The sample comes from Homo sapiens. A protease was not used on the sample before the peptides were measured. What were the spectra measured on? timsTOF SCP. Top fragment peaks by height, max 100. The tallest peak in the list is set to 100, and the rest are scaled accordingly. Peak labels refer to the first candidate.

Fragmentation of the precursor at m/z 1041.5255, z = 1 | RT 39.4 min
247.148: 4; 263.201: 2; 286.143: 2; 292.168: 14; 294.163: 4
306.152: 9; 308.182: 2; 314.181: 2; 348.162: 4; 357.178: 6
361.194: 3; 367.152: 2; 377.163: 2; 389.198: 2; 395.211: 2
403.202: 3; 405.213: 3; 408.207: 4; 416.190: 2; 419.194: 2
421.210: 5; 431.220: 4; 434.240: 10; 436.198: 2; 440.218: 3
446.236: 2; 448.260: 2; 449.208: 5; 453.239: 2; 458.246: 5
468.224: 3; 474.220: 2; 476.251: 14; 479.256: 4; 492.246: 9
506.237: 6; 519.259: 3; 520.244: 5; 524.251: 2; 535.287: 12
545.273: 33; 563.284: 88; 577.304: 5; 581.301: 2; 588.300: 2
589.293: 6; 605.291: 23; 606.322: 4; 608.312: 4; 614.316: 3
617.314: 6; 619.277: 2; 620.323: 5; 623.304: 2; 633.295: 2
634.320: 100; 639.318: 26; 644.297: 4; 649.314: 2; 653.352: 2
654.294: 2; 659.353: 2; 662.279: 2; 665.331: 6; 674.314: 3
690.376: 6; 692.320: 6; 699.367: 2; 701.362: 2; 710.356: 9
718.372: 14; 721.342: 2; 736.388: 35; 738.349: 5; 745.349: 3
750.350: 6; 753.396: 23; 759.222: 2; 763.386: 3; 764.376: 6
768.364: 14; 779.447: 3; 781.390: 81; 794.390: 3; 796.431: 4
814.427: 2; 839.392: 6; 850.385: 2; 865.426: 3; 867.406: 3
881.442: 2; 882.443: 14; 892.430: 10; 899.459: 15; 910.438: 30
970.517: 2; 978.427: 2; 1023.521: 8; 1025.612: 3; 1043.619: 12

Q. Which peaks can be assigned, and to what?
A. {"y(3) +FEI": 408.207, "y(4) +A": 479.256, "y(5) +E": 608.312, "y(6) +K": 736.388, "y(7) +Y": 899.459, "y(8) +A": 970.517, "b(3) +AAY": 306.152, "b(4) +K": 434.240, "b(5) +E": 563.284, "b(6) +A": 634.320, "b(7) +F": 781.390, "b(8) +E": 910.438, "y(6)-18": 718.372, "y(7)-18": 881.442, "y(7)-17": 882.443, "b(5)-18": 545.273, "b(6)-17": 617.314, "b(7)-18": 763.386, "b(7)-17": 764.376, "b(8)-18": 892.430, "a(5)": 535.287, "a(6)": 606.322, "a(7)": 753.396, "prec-18": 1023.521, "int YK": 292.168, "int EAF": 348.162, "int YKE-18": 403.202, "int YKE": 421.210, "int KEAF": 476.251, "int AYKE": 492.246}

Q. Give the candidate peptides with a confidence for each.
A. AAYKEAFEI (prob. 0.99)

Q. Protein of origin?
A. 14-3-3 protein eta (YWHAH, Q04917), residues 152 to 160.